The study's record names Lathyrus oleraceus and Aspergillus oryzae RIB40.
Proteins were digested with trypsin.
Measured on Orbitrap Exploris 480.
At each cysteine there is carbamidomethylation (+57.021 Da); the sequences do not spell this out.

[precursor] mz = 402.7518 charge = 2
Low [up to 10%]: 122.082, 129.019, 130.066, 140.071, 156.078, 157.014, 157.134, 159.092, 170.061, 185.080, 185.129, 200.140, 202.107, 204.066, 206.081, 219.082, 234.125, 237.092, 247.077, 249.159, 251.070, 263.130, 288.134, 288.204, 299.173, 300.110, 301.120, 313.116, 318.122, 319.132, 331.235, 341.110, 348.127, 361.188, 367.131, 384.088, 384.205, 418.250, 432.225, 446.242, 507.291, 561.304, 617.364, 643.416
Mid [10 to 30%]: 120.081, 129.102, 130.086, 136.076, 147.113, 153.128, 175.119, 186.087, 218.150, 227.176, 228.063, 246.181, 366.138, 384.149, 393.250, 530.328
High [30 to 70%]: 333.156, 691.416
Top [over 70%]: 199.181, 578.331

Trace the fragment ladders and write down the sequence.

The 2+ precursor ion, m/z 402.7518, has neutral mass 803.489 Da.

y series, read from the C-terminus, beginning at water plus a proton (19.018):
y1 147.113: +128.095 = K
y2 246.181: +99.068 = V
y3 393.250: +147.069 = F
y4 507.291: +114.041 = N
y5 578.331: +71.040 = A
y6 691.416: +113.085 = L/I
Gap between the last y ion and the whole peptide (MH+): 113.08 = L/I

Result: LLANFVK, 803.491 Da (calculated). Telling L from I takes more than these masses.

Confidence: near certain, 99%
Ion assignments: y1+ = 147.11, y2+ = 246.18, y3+ = 393.25, y4+ = 507.29, y5+ = 578.33, y6+ = 691.42, b2+ = 227.18, y1-H2O+ = 129.10, y1-NH3+ = 130.09, y5-NH3+ = 561.30, a2+ = 199.18, int LA-CO = 157.13, int LA = 185.13, int AN = 186.09, int LAN = 299.17, int ANF = 333.16, int NFV = 361.19, int ANFV = 432.23, int LANF = 446.24, immonium F = 120.08